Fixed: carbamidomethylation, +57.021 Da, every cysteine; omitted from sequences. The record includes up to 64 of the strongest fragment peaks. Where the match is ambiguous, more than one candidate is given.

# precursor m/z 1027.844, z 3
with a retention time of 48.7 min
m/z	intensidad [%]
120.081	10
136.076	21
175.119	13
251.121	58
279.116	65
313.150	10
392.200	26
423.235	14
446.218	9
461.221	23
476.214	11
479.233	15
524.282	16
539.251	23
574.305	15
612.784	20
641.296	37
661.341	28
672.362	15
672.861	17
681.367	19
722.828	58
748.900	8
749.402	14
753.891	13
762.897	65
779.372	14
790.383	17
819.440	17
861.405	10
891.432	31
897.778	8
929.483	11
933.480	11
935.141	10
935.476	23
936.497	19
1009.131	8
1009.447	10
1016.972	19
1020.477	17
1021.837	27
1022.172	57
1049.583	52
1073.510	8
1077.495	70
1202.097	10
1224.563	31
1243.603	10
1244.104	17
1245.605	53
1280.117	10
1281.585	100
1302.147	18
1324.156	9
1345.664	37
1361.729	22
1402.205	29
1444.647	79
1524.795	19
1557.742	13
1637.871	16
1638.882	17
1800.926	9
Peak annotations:
m/z 175.119: y1 +R
m/z 423.235: y3 +TF
m/z 524.282: y4 +T
m/z 661.341: y5 +H
m/z 790.383: y6 +E
m/z 891.432: y7 +T
m/z 446.218: y7^2
m/z 1020.477: y8 +E
m/z 1077.495: y9 +G
m/z 539.251: y9^2
m/z 1224.563: y10 +F
m/z 612.784: y10^2
m/z 1281.585: y11 +G
m/z 641.296: y11^2
m/z 1444.647: y12 +Y
m/z 722.828: y12^2
m/z 1557.742: y13 +I
m/z 779.372: y13^2
m/z 1016.972: y17^2
m/z 1073.510: y18^2 +L
m/z 1202.097: y20^2 +TR
m/z 1245.605: y21^2 +S
m/z 1302.147: y22^2 +I
m/z 1345.664: y23^2 +S
m/z 1402.205: y24^2 +L
m/z 935.141: y24^3
m/z 279.116: b2 +MF
m/z 392.200: b3 +L
m/z 479.233: b4 +S
m/z 936.497: b8
m/z 1049.583: b9 +L
m/z 1361.729: b12 +PSQ
m/z 681.367: b12^2
m/z 1524.795: b13 +Y
m/z 762.897: b13^2
m/z 1637.871: b14 +I
m/z 819.440: b14^2
m/z 1800.926: b15 +Y
m/z 929.483: b16^2 +G
m/z 461.221: b4-H2O
m/z 574.305: b5-H2O
m/z 672.362: b12-H2O^2
m/z 753.891: b13-H2O^2
m/z 251.121: a2
m/z 1021.837: prec-H2O^3
m/z 1022.172: prec-NH3^3
m/z 313.150: internal PSQ
m/z 476.214: internal PSQY
m/z 120.081: immonium F
m/z 136.076: immonium Y
m/z 672.861: b12-H2O^2 M+1
m/z 935.476: y24^3 M+1
m/z 1638.882: b14 M+1
Proposed sequence: MFLSISTRLPSQYIYGFGETEHTTFR
Assignment confidence: firm
Competing matches: -
Chemical formula: C141H209N35O41S; Monoisotopic mass: 3080.5066 Da; Share of listed intensity explained: 93%; Order not fixed by the main ion series: M1-F2, T7-R8, P10-Q12, T24-F25

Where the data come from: Sample conditions: run type: standard. Fragmentation was done with HCD. Source: synthetic peptides.